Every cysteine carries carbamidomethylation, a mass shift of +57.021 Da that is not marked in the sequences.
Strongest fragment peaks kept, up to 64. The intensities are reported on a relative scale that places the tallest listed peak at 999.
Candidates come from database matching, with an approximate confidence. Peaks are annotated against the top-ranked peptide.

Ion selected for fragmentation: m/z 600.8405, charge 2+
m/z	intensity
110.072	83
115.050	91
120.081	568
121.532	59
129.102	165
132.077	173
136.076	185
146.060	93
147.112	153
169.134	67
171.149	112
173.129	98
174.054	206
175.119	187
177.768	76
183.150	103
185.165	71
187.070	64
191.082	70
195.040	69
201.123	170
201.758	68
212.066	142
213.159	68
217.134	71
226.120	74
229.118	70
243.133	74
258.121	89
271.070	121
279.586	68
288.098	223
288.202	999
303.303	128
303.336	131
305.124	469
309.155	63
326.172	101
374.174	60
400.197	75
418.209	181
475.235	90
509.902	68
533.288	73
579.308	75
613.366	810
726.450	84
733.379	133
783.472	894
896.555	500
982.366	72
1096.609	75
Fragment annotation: [(175.119, "y1+ +R"), (288.202, "y2+ +I"), (613.366, "y5+ +PID"), (726.450, "y6+ +L"), (783.472, "y7+ +G"), (896.555, "y8+ +L"), (305.124, "b2+ +NW(kyn)"), (418.209, "b3+ +L"), (288.098, "b2-NH3+"), (400.197, "b3-H2O+"), (201.123, "internal ID-CO"), (229.118, "internal ID"), (326.172, "internal PID")]
Shortlist: {"NW(kyn)LGLPIDIR": 0.90}
Mods: oxidation to kynurenine on W2
Elemental formula: C55H89N15O15
Calculated mass: 1199.6663 Da
Mass error: +0.2 ppm
Share of listed intensity explained: 53%
Cleavages seen: 6 of 9

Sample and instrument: Protease: trypsin. Precursors were fragmented using HCD.